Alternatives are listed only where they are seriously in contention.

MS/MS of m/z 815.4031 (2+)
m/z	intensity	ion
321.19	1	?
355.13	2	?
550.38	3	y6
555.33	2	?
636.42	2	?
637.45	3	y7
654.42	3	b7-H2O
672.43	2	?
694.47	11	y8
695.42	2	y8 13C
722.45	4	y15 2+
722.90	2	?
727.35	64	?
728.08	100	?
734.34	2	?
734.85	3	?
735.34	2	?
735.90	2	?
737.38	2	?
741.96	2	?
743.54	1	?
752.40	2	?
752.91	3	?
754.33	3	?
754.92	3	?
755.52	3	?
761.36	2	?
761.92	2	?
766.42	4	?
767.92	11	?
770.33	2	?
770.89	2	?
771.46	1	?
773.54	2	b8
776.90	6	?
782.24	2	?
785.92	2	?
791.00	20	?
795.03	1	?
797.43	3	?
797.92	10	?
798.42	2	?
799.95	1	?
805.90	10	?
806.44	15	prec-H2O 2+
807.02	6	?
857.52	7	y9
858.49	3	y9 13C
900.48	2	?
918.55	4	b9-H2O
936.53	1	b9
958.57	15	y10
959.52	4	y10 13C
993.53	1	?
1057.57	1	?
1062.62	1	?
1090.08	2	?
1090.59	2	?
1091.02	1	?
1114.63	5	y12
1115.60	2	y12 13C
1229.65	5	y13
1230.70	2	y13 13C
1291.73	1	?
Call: SVTIDGVTYGSGTASSK
Estimated confidence: very strong, 99%
Mods: none; Formula: C68H112N18O28; Error: +1.4 ppm; Intensity explained: 23%; Bond coverage: 8 of 16; From protein: Microprocessor complex subunit DGCR8 (DGCR8, Q8WYQ5); Protein positions: 545-561; Species: Homo sapiens; Observed mass: 1628.792 Da; Termini: one end was not made by the enzyme; Stretches of unproven order: S1-V2, T3-I4, G6-V7, G12-K17

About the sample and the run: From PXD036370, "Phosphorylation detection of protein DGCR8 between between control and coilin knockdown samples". Organism(s): Homo sapiens. Experimental condition: material: DGCR8 protein gel band; genotype: control; extract: in-gel tryptic digest. The proteins were cleaved with trypsin. Instrument: Orbitrap Fusion; fragmentation: CID. Fragments were measured at unit resolution, so match them within 0.5 m/z.